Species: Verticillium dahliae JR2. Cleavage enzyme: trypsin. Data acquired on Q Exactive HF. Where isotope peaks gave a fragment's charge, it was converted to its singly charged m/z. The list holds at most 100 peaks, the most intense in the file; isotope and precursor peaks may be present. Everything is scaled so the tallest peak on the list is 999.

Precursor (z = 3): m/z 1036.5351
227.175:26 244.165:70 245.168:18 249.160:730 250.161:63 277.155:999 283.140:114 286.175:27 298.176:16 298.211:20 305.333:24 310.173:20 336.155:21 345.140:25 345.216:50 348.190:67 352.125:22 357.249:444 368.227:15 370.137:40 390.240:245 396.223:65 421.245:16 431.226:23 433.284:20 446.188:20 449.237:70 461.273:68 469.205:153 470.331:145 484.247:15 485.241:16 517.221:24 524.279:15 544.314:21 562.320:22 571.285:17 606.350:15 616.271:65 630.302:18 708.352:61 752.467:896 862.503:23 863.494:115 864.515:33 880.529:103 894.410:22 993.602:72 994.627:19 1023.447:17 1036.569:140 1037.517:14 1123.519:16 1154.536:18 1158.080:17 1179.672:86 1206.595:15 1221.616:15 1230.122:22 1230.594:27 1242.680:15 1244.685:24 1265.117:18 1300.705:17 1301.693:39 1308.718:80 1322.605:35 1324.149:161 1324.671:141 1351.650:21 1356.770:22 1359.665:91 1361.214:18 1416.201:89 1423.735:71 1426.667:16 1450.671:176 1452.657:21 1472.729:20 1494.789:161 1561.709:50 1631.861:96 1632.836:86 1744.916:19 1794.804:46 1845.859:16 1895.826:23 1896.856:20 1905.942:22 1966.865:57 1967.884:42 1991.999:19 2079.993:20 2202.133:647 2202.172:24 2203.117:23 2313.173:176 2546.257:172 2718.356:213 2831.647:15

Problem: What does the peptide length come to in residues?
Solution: 27 residues.

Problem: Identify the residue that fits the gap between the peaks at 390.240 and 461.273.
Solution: Gap 71.033: alanine (A), residue mass 71.037.

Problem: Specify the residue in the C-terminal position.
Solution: Lysine, symbol K.

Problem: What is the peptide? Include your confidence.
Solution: YLIATSEQPLSC(cam)LHADEWLQPGQLPIK
P(correct): 0.99

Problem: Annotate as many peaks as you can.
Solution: y3 at 357.249; y4 at 470.331; y7 at 752.467; y8 at 880.529; y9 at 993.602; y10 at 1179.672; y11 at 1308.718; y12 at 1423.735; y13 at 1494.789; y14 at 1631.861; y15 at 1744.916; y17 at 1991.999; y19 at 2202.133; y21^2+ at 1230.122; y22 at 2546.257; y23^2+ at 1324.149; y24 at 2718.356; y24^2+ at 1359.665; y25^2+ at 1416.201; b2 at 277.155; b3 at 390.240; b4 at 461.273; b5 at 562.320; y7-17^2+ at 368.227; y8-17 at 863.494; y20-17 at 2313.173; y21-17^2+ at 1221.616; y22-17^2+ at 1265.117; b5-18 at 544.314; b26-17^2+ at 1472.729; a2 at 249.160; int(LI) at 227.175; int(QPG) at 283.140; int(IAT) at 286.175; int(PLS) at 298.176; int(LIA) at 298.211; int(SEQ) at 345.140; int(LQPG) at 396.223; int(TSEQ) at 446.188; int(PLSC(cam)L) at 571.285; a2 isotope at 250.161